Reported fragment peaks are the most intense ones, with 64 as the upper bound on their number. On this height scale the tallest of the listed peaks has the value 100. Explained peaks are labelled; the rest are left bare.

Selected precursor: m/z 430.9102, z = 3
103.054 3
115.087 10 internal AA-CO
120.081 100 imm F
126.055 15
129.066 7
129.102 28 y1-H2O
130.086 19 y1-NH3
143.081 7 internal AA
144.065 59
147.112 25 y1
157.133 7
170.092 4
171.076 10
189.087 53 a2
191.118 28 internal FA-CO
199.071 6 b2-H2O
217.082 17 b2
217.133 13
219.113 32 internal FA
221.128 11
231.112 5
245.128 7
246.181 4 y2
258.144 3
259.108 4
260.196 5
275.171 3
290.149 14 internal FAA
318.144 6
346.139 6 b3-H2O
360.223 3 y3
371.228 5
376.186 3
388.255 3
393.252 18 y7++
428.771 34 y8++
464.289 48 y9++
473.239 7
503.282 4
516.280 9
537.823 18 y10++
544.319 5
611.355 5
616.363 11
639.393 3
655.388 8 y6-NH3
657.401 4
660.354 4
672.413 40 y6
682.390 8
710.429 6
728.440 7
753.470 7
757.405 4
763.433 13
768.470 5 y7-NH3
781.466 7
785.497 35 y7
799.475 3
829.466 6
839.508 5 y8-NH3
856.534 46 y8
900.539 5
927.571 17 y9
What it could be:
1) DTFAALGRVNVK | secure
Matched intensity: 68%
Bond coverage: 8 of 11
From protein: Myosin regulatory light chain 2, ventricular/cardiac muscle isoform (MYL2, P10916)
Position in protein: 51-62
Species: Homo sapiens
Probably co-isolated: PFLDIQK (2+), giving b2 245.128, y2 275.171, y3 388.255, b4 473.239, y4 503.282, y5 616.363, y6 763.433

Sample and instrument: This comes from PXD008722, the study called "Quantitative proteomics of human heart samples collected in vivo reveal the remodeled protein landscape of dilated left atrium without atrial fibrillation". The sample originates from Homo sapiens. Protease used: trypsin. Acquisition details: instrument Q Exactive, fragmentation HCD.